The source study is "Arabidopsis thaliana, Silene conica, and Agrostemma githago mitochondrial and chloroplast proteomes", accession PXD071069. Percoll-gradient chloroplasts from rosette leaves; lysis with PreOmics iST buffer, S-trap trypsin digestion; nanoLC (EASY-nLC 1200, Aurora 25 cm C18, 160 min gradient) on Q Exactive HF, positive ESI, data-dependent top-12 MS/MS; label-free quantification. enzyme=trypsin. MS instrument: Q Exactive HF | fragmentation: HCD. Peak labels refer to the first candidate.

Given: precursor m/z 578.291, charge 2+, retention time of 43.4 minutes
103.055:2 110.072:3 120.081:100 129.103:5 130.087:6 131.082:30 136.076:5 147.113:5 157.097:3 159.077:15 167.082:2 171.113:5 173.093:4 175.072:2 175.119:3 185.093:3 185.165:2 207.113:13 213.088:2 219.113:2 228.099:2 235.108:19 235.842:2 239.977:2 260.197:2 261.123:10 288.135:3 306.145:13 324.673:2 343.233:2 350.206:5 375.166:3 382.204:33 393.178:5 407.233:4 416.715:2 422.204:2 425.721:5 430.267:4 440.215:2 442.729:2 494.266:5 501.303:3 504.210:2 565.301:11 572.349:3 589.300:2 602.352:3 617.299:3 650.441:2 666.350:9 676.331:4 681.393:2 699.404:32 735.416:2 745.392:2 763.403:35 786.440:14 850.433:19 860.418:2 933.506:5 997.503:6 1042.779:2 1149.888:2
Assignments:
147.113  y1
260.197  y2
407.233  y3
494.266  y4
565.301  y5
666.350  y6
763.403  y7
382.204  y7++
850.433  y8
425.721  y8++
997.503  y9
159.077  b2
306.145  b3
393.178  b4
129.103  y1-H2O
130.087  y1-NH3
343.233  y3-CH4SO
430.267  y4-CH4SO
501.303  y5-CH4SO
602.352  y6-CH4SO
324.673  y6-H2O++
699.404  y7-CH4SO
745.392  y7-H2O
350.206  y7-CH4SO++
786.440  y8-CH4SO
416.715  y8-H2O++
933.506  y9-CH4SO
288.135  b3-H2O
375.166  b4-H2O
131.082  a2
157.097  int SP-CO
167.082  int SP-H2O
173.093  int TA
185.093  int SP
207.113  int FS-CO
219.113  int AF
235.108  int FS
504.210  int PTASM(ox)
617.299  int PTASM(ox)L
120.081  F immonium
Candidates:
1. SAFSPTASM(ox)LK - almost certain, 99%
Theoretical neutral mass: 1154.5642 Da
Intensity explained: 87%
Order not fixed by the main ion series: S1-A2